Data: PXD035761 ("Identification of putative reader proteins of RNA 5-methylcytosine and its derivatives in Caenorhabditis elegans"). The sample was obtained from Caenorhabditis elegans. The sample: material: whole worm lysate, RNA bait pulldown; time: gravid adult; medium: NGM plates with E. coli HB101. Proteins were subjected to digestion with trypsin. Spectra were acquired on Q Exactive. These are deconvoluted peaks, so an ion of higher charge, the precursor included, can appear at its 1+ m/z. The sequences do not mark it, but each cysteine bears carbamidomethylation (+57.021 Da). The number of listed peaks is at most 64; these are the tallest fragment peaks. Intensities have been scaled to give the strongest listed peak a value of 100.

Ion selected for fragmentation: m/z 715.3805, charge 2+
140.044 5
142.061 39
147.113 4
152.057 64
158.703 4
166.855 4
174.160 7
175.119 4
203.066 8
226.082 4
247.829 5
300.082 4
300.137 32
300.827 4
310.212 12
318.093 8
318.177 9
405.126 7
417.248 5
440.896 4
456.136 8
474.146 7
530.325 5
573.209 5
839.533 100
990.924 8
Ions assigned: y1 = 147.113; y3 = 318.177; y4 = 417.248; y5 = 530.325; y8 = 839.533; b2 = 203.066; b3 = 318.093; b4 = 405.126; b3-H2O = 300.082; b5-H2O = 474.146; b6-H2O = 573.209; int. VPI = 310.212
What it could be:
#1 N[+0.9840]SDSSVPIVLVGNK [0.98]
Mods: deamidation on N1 | Elemental formula: C61H104N16O23 | Precursor error: +0.3 ppm | Matched intensity: 48% | Backbone bonds with an ion: 8 of 13 | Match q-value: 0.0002 | From protein: small monomeric GTPase (ral-1, H2L0Q6) | Stretches of unproven order: N1-S2, S5-V6, P7-V9, G12-N13